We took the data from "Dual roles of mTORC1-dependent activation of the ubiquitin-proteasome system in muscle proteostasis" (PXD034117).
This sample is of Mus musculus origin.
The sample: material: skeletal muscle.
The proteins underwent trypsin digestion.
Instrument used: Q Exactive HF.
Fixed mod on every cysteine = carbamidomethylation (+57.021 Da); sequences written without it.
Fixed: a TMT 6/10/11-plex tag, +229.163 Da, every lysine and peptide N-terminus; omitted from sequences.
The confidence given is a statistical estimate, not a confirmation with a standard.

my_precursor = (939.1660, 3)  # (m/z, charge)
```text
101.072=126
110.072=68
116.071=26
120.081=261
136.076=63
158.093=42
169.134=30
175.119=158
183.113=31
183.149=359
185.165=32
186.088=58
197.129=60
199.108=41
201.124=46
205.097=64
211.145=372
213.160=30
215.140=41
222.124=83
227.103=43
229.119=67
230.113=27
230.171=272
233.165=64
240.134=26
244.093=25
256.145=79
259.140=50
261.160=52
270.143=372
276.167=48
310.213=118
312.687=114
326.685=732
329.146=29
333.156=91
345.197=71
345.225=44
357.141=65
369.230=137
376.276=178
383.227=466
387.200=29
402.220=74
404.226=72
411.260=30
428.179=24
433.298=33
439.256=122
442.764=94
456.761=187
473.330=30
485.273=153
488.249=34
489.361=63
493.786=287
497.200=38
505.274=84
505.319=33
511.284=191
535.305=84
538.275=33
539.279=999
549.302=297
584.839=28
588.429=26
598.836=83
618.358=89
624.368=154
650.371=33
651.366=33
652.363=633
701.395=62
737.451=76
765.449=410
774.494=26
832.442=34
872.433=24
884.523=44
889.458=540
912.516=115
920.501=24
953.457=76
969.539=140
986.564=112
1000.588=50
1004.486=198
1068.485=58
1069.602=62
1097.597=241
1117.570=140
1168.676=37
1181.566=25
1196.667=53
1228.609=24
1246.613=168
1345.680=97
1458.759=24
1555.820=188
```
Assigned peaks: [(101.072, "immonium Q"), (110.072, "immonium H"), (120.081, "immonium F"), (158.093, "y1-NH3"), (169.134, "int VP-CO"), (175.119, "y1"), (183.149, "int PL-CO"), (185.165, "int LV-CO"), (186.088, "int GQ"), (197.129, "int VP"), (201.124, "int VE-CO"), (205.097, "int FG"), (211.145, "int PL"), (213.160, "int LV"), (215.140, "int LT"), (229.119, "int VE"), (230.113, "int TQ"), (230.171, "intact tag"), (233.165, "int LF-CO"), (259.140, "y2-NH3"), (261.160, "int LF"), (270.143, "b3++"), (276.167, "y2"), (310.213, "int VPL"), (326.685, "b4++"), (333.156, "int FGQ"), (345.197, "b1"), (383.227, "b5++"), (387.200, "y3-NH3"), (402.220, "b2"), (404.226, "y3"), (439.256, "int PLVE"), (456.761, "b6++"), (485.273, "b7++"), (488.249, "y4-NH3"), (505.274, "y4"), (511.284, "a3"), (539.279, "b3"), (549.302, "b8++"), (598.836, "b9++"), (618.358, "y5"), (624.368, "a4"), (652.363, "b4"), (737.451, "a5"), (765.449, "b5"), (832.442, "y7-CH4SO"), (884.523, "a6"), (889.458, "y8-CH4SO"), (912.516, "b6"), (953.457, "y8"), (969.539, "b7"), (1004.486, "y9-CH4SO"), (1068.485, "y9"), (1069.602, "a8"), (1097.597, "b8"), (1117.570, "y10-CH4SO"), (1168.676, "a9"), (1181.566, "y10"), (1196.667, "b9"), (1246.613, "y11-CH4SO"), (1345.680, "y12-CH4SO"), (1458.759, "y13-CH4SO"), (1555.820, "y14-CH4SO")]
Candidate: DGHLLFGQVPLVEIDGM(+15.99)MLTQTR
ID confidence: 60%
Next best: DGHLLFGQVPLVEIDGMM(+15.99)LTQTR (confidence 35%)
Localization is not certain.
Organism: Mus musculus